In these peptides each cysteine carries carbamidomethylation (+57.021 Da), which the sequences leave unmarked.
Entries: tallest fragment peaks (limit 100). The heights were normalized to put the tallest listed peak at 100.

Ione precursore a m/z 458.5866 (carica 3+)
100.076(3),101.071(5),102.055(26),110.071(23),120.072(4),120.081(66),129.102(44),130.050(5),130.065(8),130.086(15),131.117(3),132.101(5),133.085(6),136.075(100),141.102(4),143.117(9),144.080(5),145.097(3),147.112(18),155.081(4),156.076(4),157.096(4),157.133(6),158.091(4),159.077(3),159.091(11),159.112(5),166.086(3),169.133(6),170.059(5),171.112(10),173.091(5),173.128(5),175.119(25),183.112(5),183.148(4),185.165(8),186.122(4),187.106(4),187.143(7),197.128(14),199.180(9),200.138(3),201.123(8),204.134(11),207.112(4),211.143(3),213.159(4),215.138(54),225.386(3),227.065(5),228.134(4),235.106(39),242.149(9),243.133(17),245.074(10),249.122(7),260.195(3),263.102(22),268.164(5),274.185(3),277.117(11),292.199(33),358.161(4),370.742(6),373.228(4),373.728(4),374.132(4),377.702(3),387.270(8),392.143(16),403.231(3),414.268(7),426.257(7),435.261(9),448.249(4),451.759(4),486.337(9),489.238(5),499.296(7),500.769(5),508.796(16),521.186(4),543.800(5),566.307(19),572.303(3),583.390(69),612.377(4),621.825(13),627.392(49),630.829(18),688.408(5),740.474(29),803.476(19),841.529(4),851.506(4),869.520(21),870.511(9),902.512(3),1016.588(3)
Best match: LEDFEIGRPLGK (prob. 99%)
Mods: none | Formula: C62H100N16O19 | Monoisotopic mass: 1372.7351 Da | Precursor error: +2.1 ppm | Bonds covered: 10 of 11 | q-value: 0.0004 | Precursor neutral mass: 1372.738 Da | Specificity: one end was not made by the enzyme | Stretches of unproven order: G7-R8
Fragment annotation: 147.112 y1 +K; 204.134 y2 +G; 159.112 y3^2 +L; 414.268 y4 +P; 627.392 y6 +GR; 740.474 y7 +I; 370.742 y7^2; 869.520 y8 +E; 435.261 y8^2; 1016.588 y9 +F; 508.796 y9^2; 566.307 y10^2 +D; 630.829 y11^2 +E; 243.133 b2 +LE; 358.161 b3 +D; 129.102 y1-H2O; 130.086 y1-NH3; 186.122 y2-H2O; 187.106 y2-NH3; 851.506 y8-H2O; 426.257 y8-H2O^2; 621.825 y11-H2O^2; 215.138 a2; 268.164 internal PLG; 374.132 internal EDF-H2O; 392.143 internal EDF; 521.186 internal EDFE; 102.055 imm E; 120.081 imm F

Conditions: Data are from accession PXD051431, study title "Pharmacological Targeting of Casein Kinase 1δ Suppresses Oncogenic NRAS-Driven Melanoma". Organism(s): Homo sapiens. Conditions of this sample: material: cells; treatment: bait: FLAG-S-USP46; extract: tandem affinity purification (anti-FLAG then S-protein). Proteins were cut into peptides with trypsin. Precursors were fragmented using HCD; instrument: Q Exactive.